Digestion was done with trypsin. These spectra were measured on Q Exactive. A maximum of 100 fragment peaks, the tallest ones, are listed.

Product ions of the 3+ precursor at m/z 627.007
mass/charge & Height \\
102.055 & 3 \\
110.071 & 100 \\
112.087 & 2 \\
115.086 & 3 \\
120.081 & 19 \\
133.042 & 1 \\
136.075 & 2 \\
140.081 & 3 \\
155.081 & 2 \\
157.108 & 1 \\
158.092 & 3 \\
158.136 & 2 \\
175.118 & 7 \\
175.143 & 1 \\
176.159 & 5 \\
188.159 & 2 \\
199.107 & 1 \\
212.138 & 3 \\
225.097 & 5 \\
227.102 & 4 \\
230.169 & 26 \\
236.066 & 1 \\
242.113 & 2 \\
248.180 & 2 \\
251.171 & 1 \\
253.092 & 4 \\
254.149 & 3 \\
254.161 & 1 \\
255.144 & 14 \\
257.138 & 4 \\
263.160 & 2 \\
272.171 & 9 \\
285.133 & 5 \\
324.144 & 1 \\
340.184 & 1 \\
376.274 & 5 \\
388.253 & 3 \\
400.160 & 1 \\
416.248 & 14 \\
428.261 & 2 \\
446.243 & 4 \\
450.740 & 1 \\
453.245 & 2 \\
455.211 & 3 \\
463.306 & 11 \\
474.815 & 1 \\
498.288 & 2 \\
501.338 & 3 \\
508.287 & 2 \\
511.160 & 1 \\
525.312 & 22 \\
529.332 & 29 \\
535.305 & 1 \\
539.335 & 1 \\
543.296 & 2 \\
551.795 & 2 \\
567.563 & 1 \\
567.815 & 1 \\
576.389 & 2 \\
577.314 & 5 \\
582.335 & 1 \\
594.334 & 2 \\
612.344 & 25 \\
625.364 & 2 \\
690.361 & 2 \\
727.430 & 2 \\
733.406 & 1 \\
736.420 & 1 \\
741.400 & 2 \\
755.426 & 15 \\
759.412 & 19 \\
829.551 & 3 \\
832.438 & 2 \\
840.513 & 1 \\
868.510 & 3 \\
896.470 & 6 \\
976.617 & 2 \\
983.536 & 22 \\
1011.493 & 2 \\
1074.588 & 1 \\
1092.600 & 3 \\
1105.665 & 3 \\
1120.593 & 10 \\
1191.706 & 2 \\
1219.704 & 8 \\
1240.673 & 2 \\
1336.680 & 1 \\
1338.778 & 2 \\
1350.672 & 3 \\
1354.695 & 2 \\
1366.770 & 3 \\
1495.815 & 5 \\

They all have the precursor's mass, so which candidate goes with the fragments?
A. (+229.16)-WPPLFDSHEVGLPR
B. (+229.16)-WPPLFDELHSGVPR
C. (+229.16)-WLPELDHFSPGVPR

C fits best. How many b and y ions match? 3 for A, 4 for B and 17 for C.

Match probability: 99%
Fragment assignments:
110.07  Imm-H
529.33  b2
230.17  tag ion
612.34  y6
983.54  b6
525.31  y5
120.08  Imm-F
759.41  y7
755.43  b4
416.25  b1
255.14  y2-NH3
1120.59  b7
272.17  y2
175.12  y1
896.47  y8
285.13  int. HF
225.10  int. DH-CO
257.14  int. HF-CO
253.09  int. DH
227.10  int. PE
455.21  int. PELD
102.06  Imm-E
868.51  b5
1092.60  a7
254.15  int. PGV
501.34  a2
1350.67  y12
158.09  y1-NH3
388.25  a1
428.26  y4
741.40  y7-H2O
727.43  a4
155.08  int. PG
508.29  y5-NH3
112.09  Imm-R-NH3
1354.70  b9
594.33  y6-H2O
1011.49  y9
242.11  int. SPG
551.80  b7-H2O^2+
263.16  y5^2+
157.11  y1-H2O
199.11  int. PE-CO
340.18  int. LPE
1336.68  b9-H2O
840.51  a5
254.16  y2-H2O
400.16  int. DHF